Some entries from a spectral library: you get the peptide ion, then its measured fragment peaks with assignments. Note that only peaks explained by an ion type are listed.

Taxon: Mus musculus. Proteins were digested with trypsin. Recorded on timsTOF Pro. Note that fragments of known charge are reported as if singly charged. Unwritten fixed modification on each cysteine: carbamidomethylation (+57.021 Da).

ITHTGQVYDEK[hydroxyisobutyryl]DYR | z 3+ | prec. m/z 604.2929
319.660[1] = b6(2+)
338.185[6] = y2
352.192[1] = b3
369.200[2] = b7(2+)
453.206[5] = y3
610.335[1] = a6
622.273[2] = YDEK[hydroxyisobutyryl] internal
638.326[17] = b6
667.343[17] = y4
670.835[1] = b11-H2O(2+)
737.393[41] = b7
796.377[2] = y5
872.462[2] = a8
893.398[6] = y6-H2O
900.460[10] = b8
911.411[64] = y6
1015.485[1] = b9
1056.458[4] = y7-H2O
1074.472[36] = y7
1173.554[3] = y8
1473.688[7] = b12
1810.864[100] = precursor
Conf.: very likely, 90%